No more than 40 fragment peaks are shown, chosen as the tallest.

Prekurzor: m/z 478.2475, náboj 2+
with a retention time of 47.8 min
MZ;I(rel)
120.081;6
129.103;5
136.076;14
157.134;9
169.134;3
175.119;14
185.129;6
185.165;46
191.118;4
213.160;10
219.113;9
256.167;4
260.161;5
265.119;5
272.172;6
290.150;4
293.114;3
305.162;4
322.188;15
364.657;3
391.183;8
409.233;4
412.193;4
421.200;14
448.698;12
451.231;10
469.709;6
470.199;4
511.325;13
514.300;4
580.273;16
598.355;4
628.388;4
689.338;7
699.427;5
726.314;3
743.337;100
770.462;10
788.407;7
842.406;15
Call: LVYEEFR (99%)
Chemical formula: C45H66N10O13 | Calculated monoisotopic mass: 954.4811 Da | Error: -0.7 ppm | Bonds covered: 6 of 6 | Measured neutral mass: 954.480 Da
Ion assignments: 120.081 is immonium F, 136.076 is immonium Y, 175.119 is y1, 185.165 is a2, 213.160 is b2, 265.119 is YE-CO internal, 293.114 is YE internal, 305.162 is y2-NH3, 322.188 is y2, 451.231 is y3, 580.273 is y4, 726.314 is y5-NH3, 743.337 is y5, 842.406 is y6

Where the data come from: The biological source of the sample is Moorella thermoacetica ATCC 39073. Experimental condition: strain: ATCC 39073. Digestion protease: trypsin. Instrument: Orbitrap Fusion Lumos; fragmentation: HCD.